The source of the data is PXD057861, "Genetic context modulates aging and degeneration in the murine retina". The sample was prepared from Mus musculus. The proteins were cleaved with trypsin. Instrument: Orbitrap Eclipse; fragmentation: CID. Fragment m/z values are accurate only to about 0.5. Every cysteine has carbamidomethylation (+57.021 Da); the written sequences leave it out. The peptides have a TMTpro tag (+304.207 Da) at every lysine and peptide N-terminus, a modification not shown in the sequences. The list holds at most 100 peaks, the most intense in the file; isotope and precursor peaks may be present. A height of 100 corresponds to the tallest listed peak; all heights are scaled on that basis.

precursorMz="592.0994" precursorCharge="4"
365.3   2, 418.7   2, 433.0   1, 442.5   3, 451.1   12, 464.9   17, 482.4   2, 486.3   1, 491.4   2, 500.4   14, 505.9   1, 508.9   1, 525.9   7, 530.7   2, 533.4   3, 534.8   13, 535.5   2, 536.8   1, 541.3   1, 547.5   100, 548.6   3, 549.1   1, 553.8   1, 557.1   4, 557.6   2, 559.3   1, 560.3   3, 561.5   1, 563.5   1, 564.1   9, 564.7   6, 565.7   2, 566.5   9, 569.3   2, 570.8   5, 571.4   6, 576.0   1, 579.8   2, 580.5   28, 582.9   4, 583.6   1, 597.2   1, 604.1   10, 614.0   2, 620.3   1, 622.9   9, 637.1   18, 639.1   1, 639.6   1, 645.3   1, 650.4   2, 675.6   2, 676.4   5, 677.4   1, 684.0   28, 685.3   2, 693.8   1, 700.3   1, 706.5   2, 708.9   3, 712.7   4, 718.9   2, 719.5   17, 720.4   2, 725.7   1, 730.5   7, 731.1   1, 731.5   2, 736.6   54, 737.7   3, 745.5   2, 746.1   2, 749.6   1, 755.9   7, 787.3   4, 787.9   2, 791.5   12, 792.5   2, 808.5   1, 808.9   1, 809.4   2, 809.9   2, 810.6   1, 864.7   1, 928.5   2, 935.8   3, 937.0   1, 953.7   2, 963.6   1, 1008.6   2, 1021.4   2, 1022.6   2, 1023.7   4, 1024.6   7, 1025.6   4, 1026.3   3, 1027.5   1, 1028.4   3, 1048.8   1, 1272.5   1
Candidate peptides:
1. LEEDHACIPIKK [99%]
Formula: C87[13C]21H180N20[15N]6O29S; Calculated mass: 2364.3657 Da; Precursor error: +1.2 ppm; Bonds covered: 8 of 11; Protein match: Elongation factor 2 (Eef2, P58252); Specificity: one end was not made by the enzyme; Residues whose order the peaks leave open: L1-E3, P9-I10
Ions assigned: 451.1 [y1], 442.5 [y2^2+], 604.1 [y5^2+], 684.0 [y6^2+], 719.5 [y7^2+], 564.1 [y9^3+], 676.4 [b3], 791.5 [b4], 928.5 [b5], 464.9 [b5^2+], 500.4 [b6^2+], 580.5 [b7^2+], 637.1 [b8^2+], 547.5 [b2 or y4^2+], 677.4 [b3 13C], 792.5 [b4 13C]